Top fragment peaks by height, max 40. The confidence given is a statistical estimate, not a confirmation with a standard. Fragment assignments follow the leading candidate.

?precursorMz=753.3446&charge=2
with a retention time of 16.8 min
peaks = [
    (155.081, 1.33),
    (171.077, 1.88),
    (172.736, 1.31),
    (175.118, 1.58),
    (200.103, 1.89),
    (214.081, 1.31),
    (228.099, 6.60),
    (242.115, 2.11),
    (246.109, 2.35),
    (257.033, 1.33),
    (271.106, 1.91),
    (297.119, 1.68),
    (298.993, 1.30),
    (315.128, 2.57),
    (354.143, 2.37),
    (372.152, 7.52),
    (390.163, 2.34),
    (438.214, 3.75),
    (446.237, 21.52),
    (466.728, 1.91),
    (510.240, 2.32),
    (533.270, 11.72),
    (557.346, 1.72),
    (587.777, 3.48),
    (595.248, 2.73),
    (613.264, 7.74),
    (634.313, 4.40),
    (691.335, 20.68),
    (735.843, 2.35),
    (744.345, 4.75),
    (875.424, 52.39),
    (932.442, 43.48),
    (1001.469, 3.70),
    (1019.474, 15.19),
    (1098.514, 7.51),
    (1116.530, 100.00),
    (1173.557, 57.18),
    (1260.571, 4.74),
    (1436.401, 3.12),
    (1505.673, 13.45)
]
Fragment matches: 175.118 = y1+ +R, 446.237 = y4+ +PSS, 533.270 = y5+ +S, 634.313 = y6+ +T, 691.335 = y7+ +G, 875.424 = y9+ +PS, 438.214 = y9++, 932.442 = y10+ +G, 466.728 = y10++, 1019.474 = y11+ +S, 510.240 = y11++, 1116.530 = y12+ +P, 1173.557 = y13+ +G, 1260.571 = y14+ +S, 246.109 = b3+ +SGT, 390.163 = b5+ +SG, 1001.469 = y11-H2O+, 1098.514 = y12-H2O+, 228.099 = b3-H2O+, 315.128 = b4-H2O+, 372.152 = b5-H2O+, 613.264 = b8-H2O+, 744.345 = parent-H2O++, 1505.673 = parent+, 155.081 = internal-GP, 242.115 = internal-SGP
Call: SGTSGPSGPSGTSPSSR
P(correct): 0.99
Mass error: -0.5 ppm
Share of listed intensity explained: 93%
Cleavages seen: 11 of 16
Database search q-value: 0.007
Source protein: Merozoite surface protein 1 (MSP1, Q8I0U8)
Species: Plasmodium falciparum
Measured neutral mass: 1504.675 Da
Cleavage: one end was not made by the enzyme

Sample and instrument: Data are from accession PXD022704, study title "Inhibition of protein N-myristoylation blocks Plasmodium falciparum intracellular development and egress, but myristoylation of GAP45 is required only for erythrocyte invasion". Derived from Plasmodium falciparum 3D7. Sample details: strain: 3D7; material: schizont-stage parasites (saponin-lysed infected erythrocytes); treatment: vehicle (DMSO); time: 11 hours labelling, 34 to 45 hours post-invasion; medium: RPMI 1640 with Albumax II; extract: YnMyr-labelled proteins, neutravidin enriched. Peptides were produced with trypsin as the protease. Source instrument: Q Exactive.